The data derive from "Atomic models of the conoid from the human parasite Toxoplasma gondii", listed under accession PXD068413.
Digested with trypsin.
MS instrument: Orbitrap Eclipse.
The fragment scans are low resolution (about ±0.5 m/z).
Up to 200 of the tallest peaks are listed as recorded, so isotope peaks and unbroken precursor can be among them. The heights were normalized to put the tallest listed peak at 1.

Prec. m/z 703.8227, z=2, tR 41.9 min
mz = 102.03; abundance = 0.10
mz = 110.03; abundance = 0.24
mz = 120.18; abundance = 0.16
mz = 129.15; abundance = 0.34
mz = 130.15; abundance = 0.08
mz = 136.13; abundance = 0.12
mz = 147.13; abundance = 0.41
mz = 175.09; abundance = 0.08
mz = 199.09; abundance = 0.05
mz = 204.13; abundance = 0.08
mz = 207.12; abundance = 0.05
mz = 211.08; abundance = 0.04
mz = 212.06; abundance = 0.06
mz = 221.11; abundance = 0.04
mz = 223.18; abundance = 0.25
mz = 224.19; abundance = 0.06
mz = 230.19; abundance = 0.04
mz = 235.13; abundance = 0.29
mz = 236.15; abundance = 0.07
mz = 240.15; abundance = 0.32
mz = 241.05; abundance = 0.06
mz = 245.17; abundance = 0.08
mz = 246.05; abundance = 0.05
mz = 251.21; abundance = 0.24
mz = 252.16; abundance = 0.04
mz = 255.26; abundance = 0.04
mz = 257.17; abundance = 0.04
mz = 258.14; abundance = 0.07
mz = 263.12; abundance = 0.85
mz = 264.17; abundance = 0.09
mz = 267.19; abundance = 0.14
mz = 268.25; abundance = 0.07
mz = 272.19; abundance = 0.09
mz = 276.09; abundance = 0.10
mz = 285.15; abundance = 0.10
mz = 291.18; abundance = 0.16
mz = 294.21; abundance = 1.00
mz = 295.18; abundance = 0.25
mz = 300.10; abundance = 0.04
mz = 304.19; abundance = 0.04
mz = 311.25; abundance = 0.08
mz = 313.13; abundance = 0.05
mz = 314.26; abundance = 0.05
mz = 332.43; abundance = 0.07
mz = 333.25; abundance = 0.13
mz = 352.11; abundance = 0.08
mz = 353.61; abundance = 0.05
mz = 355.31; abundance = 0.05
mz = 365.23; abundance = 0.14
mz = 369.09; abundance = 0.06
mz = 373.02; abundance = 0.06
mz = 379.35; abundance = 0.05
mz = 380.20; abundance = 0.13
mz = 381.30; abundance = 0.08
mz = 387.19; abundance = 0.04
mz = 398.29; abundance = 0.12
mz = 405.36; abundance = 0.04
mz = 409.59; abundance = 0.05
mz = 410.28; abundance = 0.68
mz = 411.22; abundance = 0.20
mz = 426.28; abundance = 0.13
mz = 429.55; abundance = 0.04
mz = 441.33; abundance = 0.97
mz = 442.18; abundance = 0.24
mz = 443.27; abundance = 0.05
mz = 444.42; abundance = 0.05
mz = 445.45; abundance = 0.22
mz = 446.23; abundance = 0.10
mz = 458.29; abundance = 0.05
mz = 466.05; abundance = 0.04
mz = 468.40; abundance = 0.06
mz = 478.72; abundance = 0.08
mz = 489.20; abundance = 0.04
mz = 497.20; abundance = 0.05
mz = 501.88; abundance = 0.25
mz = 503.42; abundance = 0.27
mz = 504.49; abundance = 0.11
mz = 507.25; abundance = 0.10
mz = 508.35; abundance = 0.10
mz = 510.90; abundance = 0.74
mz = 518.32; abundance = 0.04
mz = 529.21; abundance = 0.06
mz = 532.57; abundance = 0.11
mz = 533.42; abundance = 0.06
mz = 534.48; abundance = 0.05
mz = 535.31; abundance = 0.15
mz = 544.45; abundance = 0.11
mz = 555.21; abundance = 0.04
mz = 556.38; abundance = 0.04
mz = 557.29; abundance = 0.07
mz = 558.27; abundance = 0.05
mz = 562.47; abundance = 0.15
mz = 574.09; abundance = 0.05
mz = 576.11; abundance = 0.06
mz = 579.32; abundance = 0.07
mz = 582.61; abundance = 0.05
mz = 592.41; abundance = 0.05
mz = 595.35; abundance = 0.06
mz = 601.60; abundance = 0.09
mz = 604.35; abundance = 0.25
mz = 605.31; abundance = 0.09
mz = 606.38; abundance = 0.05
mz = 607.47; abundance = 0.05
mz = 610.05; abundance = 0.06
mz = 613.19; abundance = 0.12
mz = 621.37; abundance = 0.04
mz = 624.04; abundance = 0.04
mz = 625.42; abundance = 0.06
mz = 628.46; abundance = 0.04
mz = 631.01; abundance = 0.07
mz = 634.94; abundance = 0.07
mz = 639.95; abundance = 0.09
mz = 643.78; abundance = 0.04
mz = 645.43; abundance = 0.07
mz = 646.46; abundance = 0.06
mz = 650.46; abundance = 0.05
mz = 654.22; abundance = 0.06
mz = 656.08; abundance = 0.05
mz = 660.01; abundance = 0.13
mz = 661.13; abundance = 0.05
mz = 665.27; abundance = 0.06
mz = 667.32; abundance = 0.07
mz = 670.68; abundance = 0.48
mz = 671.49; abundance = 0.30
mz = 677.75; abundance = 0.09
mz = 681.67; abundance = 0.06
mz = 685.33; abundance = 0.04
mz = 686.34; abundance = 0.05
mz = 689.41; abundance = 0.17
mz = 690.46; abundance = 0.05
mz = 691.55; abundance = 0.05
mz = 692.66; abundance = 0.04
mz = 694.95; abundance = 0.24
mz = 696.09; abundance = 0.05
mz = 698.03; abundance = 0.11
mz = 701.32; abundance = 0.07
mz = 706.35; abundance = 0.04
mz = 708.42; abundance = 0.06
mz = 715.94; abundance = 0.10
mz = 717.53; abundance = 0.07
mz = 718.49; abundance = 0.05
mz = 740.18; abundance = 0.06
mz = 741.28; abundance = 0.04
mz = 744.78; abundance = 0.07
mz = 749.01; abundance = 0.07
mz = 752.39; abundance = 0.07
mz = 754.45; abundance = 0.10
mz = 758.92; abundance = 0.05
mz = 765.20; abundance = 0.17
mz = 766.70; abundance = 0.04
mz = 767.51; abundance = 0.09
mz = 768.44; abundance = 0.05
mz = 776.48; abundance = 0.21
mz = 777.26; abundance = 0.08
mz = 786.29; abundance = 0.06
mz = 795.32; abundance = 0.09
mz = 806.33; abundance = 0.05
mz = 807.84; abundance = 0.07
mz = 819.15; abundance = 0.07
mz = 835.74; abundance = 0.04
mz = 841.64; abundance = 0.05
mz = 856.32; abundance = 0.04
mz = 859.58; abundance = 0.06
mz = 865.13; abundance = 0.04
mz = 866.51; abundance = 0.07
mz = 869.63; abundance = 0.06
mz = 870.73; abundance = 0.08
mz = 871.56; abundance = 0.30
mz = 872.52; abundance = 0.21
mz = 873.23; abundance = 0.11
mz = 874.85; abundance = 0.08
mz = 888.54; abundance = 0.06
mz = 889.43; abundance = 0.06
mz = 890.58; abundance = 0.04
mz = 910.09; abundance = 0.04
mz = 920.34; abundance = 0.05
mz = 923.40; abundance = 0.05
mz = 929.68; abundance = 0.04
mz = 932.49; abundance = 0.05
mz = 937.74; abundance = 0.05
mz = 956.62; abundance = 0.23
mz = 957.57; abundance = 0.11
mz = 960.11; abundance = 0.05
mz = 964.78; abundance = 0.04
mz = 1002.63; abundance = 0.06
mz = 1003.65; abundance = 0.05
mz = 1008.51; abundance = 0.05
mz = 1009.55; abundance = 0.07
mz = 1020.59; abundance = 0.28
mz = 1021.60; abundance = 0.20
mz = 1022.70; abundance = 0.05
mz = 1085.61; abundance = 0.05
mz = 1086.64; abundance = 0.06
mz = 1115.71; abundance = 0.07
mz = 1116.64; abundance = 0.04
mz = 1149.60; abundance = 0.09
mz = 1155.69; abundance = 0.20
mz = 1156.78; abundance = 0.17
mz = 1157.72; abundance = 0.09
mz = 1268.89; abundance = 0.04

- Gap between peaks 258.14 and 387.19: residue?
  Peak-to-peak difference 129.05; matches glutamate (E), residue mass 129.04.

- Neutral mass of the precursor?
  (m/z − 1.00728) × 2 = 1405.631 Da.

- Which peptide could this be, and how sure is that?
    EQEPM(+15.99)SWGLSAR	99%

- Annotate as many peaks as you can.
  102.03 (a1) | 175.09 (y1) | 230.19 (a2) | 240.15 (b2-H2O) | 258.14 (b2) | 333.25 (y3) | 369.09 (b3-H2O) | 387.19 (b3) | 503.42 (y5) | 504.49 (y5 13C) | 510.90 (y9 2+) | 613.19 (b5-H2O) | 689.41 (y6) | 690.46 (y6 13C) | 694.95 (precursor-H2O 2+) | 776.48 (y7) | 923.40 (y8) | 1020.59 (y9) | 1021.60 (y9 13C) | 1149.60 (y10)

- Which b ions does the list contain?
  b2 and b3.

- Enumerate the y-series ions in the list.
  y1, y3, y5, y6, y7, y8, y9 and y10.